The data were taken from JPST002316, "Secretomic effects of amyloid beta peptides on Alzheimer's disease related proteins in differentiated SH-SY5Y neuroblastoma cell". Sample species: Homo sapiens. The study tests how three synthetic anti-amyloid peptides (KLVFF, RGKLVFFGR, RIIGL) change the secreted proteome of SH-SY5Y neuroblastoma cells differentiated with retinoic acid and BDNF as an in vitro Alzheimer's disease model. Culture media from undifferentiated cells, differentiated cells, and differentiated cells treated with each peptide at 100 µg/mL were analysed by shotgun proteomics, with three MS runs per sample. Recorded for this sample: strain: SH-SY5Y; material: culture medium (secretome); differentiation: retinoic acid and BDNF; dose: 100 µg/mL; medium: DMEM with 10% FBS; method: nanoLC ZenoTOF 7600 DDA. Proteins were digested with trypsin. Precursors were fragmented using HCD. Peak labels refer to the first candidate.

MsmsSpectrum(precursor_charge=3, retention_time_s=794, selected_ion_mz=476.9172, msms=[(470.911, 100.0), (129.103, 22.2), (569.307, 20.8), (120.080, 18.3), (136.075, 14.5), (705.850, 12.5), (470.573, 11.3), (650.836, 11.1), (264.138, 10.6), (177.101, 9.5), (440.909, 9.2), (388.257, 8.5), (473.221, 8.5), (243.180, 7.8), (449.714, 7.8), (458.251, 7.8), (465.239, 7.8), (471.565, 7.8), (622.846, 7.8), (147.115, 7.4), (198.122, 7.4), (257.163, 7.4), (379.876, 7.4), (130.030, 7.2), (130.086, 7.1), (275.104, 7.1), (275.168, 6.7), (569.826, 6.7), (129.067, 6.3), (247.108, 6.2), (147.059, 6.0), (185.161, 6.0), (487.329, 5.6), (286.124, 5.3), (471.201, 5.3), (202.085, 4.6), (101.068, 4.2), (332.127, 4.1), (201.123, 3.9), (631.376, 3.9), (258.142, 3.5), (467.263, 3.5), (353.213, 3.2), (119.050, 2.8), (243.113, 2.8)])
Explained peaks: y1 +K at 147.115; y2 +Q at 275.168; y3 +I at 388.257; y4 +V at 487.329; y6 +GS at 631.376; y8(2+) +C[Carbamidomethyl]K[Methyl] at 467.263; y10(2+) +GF at 569.307; y10(3+) at 379.876; y11(2+) +Y at 650.836; y1-H2O at 129.103; y1-NH3 at 130.086; y2-NH3 at 258.142; y8-H2O(2+) at 458.251; b2-NH3 at 275.104; b3-NH3 at 332.127; a2 at 264.138; precursor-H2O(3+) at 470.911; imm(F) at 120.080; imm(Y) at 136.075
Leading candidate: QYGFC[Carbamidomethyl]K[Methyl]GSVIQK (0.90)
Molecular formula: C64H101N17O18S
Calculated monoisotopic mass: 1427.7231 Da
Share of listed intensity explained: 61%
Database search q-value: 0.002
Protein: Alpha-2-HS-glycoprotein (AHSG, P12763)
Position in protein: 226-237
Neutral mass: 1427.730 Da